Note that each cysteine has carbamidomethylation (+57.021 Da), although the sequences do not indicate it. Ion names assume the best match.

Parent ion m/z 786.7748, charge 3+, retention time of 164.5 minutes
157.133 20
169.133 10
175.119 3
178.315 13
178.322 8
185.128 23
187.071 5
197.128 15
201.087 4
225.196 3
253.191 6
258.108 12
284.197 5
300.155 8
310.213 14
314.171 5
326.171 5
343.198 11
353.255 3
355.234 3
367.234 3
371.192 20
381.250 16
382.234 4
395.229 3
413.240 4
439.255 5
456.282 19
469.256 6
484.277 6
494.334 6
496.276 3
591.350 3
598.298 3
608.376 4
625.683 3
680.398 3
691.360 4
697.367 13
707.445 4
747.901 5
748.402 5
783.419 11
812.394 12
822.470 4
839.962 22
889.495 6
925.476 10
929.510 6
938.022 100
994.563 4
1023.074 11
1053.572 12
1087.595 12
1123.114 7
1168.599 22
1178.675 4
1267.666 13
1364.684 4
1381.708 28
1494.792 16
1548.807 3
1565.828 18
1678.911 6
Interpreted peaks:
| m/z | ion |
|---|---|
| 175.119 | y1 |
| 469.256 | y3 |
| 598.298 | y4 |
| 697.367 | y5 |
| 812.394 | y6 |
| 925.476 | y7 |
| 1053.572 | y8 |
| 1168.599 | y9 |
| 1267.666 | y10 |
| 1381.708 | y11 |
| 691.360 | y11^2 |
| 1494.792 | y12 |
| 747.901 | y12^2 |
| 1565.828 | y13 |
| 783.419 | y13^2 |
| 1678.911 | y14 |
| 839.962 | y14^2 |
| 889.495 | y15^2 |
| 938.022 | y16^2 |
| 994.563 | y17^2 |
| 1023.074 | y18^2 |
| 1087.595 | y19^2 |
| 1123.114 | y20^2 |
| 185.128 | b2 |
| 314.171 | b3 |
| 371.192 | b4 |
| 484.277 | b5 |
| 680.398 | b7 |
| 1364.684 | y11-17 |
| 1548.807 | y13-17 |
| 929.510 | y16-17^2 |
| 822.470 | b16-18^2 |
| 157.133 | a2 |
| 343.198 | a4 |
| 456.282 | a5 |
| 169.133 | internal-PV-28 |
| 187.071 | internal-EG |
| 197.128 | internal-PV |
| 201.087 | internal-AE |
| 258.108 | internal-AEG |
| 284.197 | internal-VIA |
| 300.155 | internal-EGL |
| 310.213 | internal-LPV |
| 367.234 | internal-GLPV |
| 381.250 | internal-PVIA |
| 494.334 | internal-PVIAL |
| 608.376 | internal-PVIALN |
| 748.402 | y12^2+i |
Candidate peptides: {"LAEGLPVIALNVDKIDVEFFR": "secure"}
Calculated monoisotopic mass: 2357.2995 Da
Share of listed intensity explained: 89%
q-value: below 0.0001
Order not shown by the fragments: none

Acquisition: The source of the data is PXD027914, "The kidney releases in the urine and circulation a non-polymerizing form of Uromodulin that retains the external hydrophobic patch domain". Experimental condition: organism: Homo sapiens; method: Orbitrap Fusion Lumos, trypsin digest, EThcD. The peptides come from proteins digested with trypsin. Fragmentation mode: HCD.